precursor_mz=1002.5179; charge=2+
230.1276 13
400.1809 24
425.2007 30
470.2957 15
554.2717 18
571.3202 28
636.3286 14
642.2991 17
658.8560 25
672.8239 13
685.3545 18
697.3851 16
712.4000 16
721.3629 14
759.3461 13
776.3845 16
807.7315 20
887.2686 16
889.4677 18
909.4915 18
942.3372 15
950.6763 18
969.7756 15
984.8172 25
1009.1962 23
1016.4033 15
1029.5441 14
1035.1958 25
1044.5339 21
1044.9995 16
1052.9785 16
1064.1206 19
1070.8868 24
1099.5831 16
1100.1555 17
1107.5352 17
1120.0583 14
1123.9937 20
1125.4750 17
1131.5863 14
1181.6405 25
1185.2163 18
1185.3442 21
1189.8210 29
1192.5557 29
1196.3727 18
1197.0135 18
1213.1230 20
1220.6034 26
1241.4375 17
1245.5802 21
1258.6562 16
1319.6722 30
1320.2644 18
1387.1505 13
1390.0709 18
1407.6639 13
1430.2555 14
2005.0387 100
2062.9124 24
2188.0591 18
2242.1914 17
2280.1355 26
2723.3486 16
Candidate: AAEQAHLWAELVFLYDK (prob. 0.90)
PTMs: none; Elemental formula: C95H138N22O26; Error: +3.0 ppm; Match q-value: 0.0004; Neutral mass: 2003.021 Da; Order taken from the database: A1-Q4, A5-L7, W8-E10, F13-L14, Y15-K17
Ion assignments: b4 400.1809 | y3 425.2007 | b10 2+ 554.2717 | y5 685.3545 | b7 721.3629 | b10 1107.5352 | b11 1220.6034 | b12 1319.6722

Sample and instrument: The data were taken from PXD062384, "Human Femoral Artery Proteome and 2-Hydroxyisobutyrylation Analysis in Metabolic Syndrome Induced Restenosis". This one is from Homo sapiens. Digestion protease: trypsin. Instrument for these spectra: timsTOF Pro. The software merged each recognised isotope cluster into one peak at charge 1.